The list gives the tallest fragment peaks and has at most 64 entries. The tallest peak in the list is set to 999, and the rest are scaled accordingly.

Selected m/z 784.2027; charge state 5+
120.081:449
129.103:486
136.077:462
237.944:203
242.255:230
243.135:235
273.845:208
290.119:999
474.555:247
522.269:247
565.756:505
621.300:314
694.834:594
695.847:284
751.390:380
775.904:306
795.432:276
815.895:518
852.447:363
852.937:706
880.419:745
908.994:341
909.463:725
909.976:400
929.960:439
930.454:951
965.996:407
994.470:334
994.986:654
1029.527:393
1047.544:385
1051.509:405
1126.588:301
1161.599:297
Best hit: EGDKLLLTYQDKPMAILEVEEIFTYDKQEMAQK
ID confidence: 0.90
Alternatives: none
Mods: none; Formula: C175H278N40O57S2; Monoisotopic mass: 3915.9526 Da; Matched intensity: 45%; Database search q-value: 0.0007; Protein match: sulfate adenylyltransferase (SAMN02745219_03055, A0A1M6L4S9); Order taken from the database: E1-Q10, D11-P13, M14-A15, E21-I22, T24-K33
Matched peaks: 621.300 = y10++, 694.834 = y11++, 815.895 = y13++, 880.419 = y14++, 929.960 = y15++, 994.470 = y16++, 1161.599 = b10, 751.390 = b13++, 852.447 = b15++, 908.994 = b16++, 129.103 = y1-H2O, 120.081 = immonium F, 136.077 = immonium Y, 930.454 = y15++ iso1

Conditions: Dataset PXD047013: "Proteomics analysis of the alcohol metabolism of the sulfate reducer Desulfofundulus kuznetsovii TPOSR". This sample is of Desulfofundulus sp. TPOSR origin. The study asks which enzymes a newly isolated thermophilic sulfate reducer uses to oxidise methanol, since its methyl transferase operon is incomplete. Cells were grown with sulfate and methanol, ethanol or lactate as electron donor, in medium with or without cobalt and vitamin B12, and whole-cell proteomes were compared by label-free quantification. Recorded for this sample: strain: TPOSR (DSM 110707); genome: GCF_011393055.1; material: cells; treatment: lactate (20 mM) as electron donor; time: mid-exponential phase. Protein cleavage by trypsin. The mass spectrometer used was Orbitrap Exploris 480, with HCD as the fragmentation method.